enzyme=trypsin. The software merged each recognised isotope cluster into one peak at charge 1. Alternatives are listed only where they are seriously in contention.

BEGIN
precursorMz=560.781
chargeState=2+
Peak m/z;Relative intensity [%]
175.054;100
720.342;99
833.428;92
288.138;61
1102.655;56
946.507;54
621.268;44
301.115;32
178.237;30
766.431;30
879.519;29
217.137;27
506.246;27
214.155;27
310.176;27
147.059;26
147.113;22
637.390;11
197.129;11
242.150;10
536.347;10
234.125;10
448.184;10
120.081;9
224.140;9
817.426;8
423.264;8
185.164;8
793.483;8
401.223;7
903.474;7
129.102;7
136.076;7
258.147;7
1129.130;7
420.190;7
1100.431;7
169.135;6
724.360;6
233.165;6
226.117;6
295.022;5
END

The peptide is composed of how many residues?
Number of residues: 9.

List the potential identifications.
(carb)-MLLVDTEEK
Confidence: 90%

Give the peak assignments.
147.113: y1 +K | 506.246: y4 +TEE | 621.268: y5 +D | 720.342: y6 +V | 833.428: y7 +L | 946.507: y8 +L | 175.054: b1 +(carb)-M | 288.138: b2 +L | 401.223: b3 +L | 129.102: y1-H2O | 258.147: y2-H2O | 147.059: a1

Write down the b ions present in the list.
b1, b2 and b3.